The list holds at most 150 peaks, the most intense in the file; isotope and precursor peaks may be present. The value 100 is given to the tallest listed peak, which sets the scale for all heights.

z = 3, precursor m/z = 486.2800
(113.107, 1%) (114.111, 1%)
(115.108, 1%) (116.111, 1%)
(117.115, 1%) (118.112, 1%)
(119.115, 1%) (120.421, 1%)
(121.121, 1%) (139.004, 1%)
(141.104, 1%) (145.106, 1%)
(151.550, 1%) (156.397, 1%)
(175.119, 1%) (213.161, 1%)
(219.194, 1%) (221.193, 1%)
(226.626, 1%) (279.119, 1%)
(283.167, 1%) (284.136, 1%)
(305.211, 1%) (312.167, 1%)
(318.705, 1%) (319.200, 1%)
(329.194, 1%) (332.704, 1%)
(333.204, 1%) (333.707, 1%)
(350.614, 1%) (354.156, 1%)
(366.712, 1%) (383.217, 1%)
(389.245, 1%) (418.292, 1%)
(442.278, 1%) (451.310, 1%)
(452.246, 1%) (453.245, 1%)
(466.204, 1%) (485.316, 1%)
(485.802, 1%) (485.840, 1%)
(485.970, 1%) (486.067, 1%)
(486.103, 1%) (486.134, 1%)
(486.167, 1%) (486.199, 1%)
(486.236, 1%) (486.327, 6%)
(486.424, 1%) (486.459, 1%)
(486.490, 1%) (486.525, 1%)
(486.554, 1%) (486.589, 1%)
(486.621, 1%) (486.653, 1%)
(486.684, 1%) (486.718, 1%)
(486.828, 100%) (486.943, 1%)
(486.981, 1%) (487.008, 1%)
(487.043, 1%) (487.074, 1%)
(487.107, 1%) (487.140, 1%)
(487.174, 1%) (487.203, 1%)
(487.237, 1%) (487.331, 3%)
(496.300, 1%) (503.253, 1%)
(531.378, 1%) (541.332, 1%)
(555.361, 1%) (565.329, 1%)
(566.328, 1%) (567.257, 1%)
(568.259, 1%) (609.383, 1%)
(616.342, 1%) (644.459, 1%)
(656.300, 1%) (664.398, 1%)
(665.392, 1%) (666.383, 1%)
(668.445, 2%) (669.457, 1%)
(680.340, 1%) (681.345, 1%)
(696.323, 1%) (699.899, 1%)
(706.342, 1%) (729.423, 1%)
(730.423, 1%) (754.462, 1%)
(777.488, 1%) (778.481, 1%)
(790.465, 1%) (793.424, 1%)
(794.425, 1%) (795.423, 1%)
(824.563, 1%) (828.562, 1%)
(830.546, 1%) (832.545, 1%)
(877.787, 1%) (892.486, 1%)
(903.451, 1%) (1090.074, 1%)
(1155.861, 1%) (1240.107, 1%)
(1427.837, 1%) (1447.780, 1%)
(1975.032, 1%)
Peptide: (itraq8)-M(ox)IVLITM(ox)SGR - near certain, 99%
Error: +5.9 ppm
Matched intensity: 9%
Bonds covered: 7 of 9
Assigned peaks:
113.107,reporter
114.111,reporter
115.108,reporter
116.111,reporter
117.115,reporter
118.112,reporter
119.115,reporter
121.121,reporter
175.119,y1
284.136,y5²⁺
305.211,intact tag
452.246,b1
453.245,b1 isotope
466.204,y4
565.329,b2
566.328,b2 isotope
567.257,y5
568.259,y5 isotope
616.342,y6-CH4SO
664.398,b3
680.340,y6
681.345,y6 isotope
729.423,y7-CH4SO
730.423,y7-CH4SO isotope
777.488,b4
793.424,y7
794.425,y7 isotope
795.423,y7 2nd isotope
892.486,y8

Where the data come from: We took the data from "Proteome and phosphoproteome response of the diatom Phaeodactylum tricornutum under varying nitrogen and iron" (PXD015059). Sample origin: Phaeodactylum tricornutum. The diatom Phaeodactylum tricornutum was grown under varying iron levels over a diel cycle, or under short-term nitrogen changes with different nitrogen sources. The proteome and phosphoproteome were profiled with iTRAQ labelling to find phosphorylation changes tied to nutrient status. Protein cleavage by trypsin. Instrument = LTQ Orbitrap Velos.